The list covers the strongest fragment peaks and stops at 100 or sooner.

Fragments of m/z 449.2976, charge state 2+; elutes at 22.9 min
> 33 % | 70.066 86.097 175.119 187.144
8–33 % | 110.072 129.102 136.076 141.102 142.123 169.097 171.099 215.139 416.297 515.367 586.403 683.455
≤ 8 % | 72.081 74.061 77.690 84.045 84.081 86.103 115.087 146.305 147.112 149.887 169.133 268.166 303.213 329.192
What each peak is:
- y1+, 175.12
- y2+, 303.21
- y3+, 416.30
- y4+, 515.37
- y5+, 586.40
- y6+, 683.46
- b2+, 215.14
- a2+, 187.14
- int PA-CO, 141.10
- int PA, 169.10
- int PAV, 268.17
- immonium P, 70.07
- immonium V, 72.08
- immonium T, 74.06
- immonium K-NH3, 84.08
- immonium L/I, 86.10
Likeliest peptide: ITPAVLKR 0.99
Molecular formula: C41H76N12O10; Mass error: -0.1 ppm; Backbone bonds with an ion: 6 of 7; Precursor neutral mass: 896.581 Da

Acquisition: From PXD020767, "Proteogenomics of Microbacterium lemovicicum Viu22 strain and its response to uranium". Taxon: Microbacterium sp. LEw-1055. Conditions of this sample: strain: Viu22. The peptides come from proteins digested with trypsin. Tandem mass spectra were obtained on Q Exactive HF.